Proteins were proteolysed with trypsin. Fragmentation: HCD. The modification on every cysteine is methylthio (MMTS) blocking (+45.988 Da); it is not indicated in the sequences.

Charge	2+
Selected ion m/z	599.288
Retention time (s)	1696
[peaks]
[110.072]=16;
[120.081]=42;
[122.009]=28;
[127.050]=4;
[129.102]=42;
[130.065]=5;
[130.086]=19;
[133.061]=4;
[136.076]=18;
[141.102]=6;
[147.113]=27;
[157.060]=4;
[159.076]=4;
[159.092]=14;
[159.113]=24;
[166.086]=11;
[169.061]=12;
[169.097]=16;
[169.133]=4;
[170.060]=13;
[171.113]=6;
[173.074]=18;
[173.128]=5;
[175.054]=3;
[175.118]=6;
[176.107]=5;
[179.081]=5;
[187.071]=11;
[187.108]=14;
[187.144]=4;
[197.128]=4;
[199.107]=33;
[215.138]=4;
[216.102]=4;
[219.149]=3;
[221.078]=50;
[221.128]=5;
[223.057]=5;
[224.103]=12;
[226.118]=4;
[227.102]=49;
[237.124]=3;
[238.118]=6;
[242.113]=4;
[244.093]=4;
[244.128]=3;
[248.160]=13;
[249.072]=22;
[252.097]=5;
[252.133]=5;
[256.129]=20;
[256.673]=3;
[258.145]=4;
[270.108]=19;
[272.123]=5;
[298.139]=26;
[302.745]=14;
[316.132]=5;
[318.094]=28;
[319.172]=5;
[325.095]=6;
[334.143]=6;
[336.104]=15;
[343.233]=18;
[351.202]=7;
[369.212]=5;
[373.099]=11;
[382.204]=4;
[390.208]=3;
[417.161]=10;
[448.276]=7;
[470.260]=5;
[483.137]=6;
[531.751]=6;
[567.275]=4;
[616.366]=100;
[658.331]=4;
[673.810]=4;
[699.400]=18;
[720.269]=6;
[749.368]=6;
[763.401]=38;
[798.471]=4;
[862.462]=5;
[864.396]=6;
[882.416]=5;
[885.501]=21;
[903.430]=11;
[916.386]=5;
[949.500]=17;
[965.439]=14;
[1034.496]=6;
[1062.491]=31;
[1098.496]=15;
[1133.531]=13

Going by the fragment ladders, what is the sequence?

With a charge of 2+, the precursor at m/z 599.288 amounts to 1196.561 Da as a neutral molecule.

y ladder from the C-terminus, baseline water + proton = 19.018:
y1 147.113: +128.095 = K
y2 248.160: +101.047 = T
y4 448.276: +200.116 = a gap that could be L/I + S, or T + V
y6 616.366: +168.090 = a gap that could be A + P
y7 763.401: +147.035 = M(+15.99)
y8 862.462: +99.061 = V
y9 949.500: +87.038 = S
y10 1098.496: +148.996 = C(+45.99)
The whole peptide (MH+) lies 99.07 above the last y ion, matching V

b series, N-terminal residue first, counted from a proton (1.007):
b2 249.072: +248.065 = a gap that could be C(+45.99) + V, or M(+15.99) + T
b3 336.104: +87.032 = S

Result: VCSVM[Oxidation][168.090][200.116]TK, incomplete where a mass is shown.

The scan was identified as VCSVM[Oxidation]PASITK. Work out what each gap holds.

Gap 168.090 -> PA (168.090)
Gap 200.116 -> SI (200.116)
The whole peptide comes to 1196.560 Da, against 1196.561 measured.

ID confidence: very strong
Matched peaks:
129.102: y1-H2O
130.086: y1-NH3
147.113: y1
221.078: a2
238.118: internal PAS-H2O
248.160: y2
249.072: b2
256.129: internal PAS
316.132: internal M[Oxidation]PA
318.094: b3-H2O
334.143: internal SVM[Oxidation]
336.104: b3
343.233: y3-H2O
369.212: internal PASI
382.204: y7^2
417.161: b4-H2O
448.276: y4
470.260: internal PASIT
483.137: internal CSVM[Oxidation]
616.366: y6
699.400: y7-CH4SO
763.401: y7
798.471: y8-CH4SO
862.462: y8
885.501: y9-CH4SO
949.500: y9
1034.496: y10-CH4SO
1098.496: y10